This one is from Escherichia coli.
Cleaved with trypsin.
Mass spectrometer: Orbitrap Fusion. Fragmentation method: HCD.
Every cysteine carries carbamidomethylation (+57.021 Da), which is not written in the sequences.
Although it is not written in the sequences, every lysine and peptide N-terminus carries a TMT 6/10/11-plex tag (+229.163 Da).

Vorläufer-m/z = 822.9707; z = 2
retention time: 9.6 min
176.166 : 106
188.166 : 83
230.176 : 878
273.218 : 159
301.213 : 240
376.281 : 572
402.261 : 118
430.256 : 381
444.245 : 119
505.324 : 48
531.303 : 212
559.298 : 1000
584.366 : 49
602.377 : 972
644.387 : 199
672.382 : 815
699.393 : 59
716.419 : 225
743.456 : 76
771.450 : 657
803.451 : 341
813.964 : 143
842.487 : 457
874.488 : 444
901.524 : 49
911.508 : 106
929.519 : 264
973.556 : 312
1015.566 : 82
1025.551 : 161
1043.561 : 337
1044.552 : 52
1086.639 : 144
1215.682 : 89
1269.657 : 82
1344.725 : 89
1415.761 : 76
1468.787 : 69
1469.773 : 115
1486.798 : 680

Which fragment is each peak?
  273.22 a1
  301.21 b1
  376.28 y1
  402.26 a2
  430.26 b2
  505.32 y2
  531.30 a3
  559.30 b3
  584.37 y3-H2O
  602.38 y3
  644.39 a4
  672.38 b4
  699.39 y4-NH3
  716.42 y4
  743.46 a5
  771.45 b5
  803.45 y5
  813.96 prec-H2O++
  842.49 b6
  874.49 y6
  901.52 a7
  911.51 b7-H2O
  929.52 b7
  973.56 y7
  1015.57 a8
  1025.55 b8-H2O
  1043.56 b8
  1086.64 y8
  1215.68 y9
  1269.66 b10
  1344.73 y10

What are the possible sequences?
1. AEEIVASNPEK [confident]

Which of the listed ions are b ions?
b1, b2, b3, b4, b5, b6, b7, b8 and b10.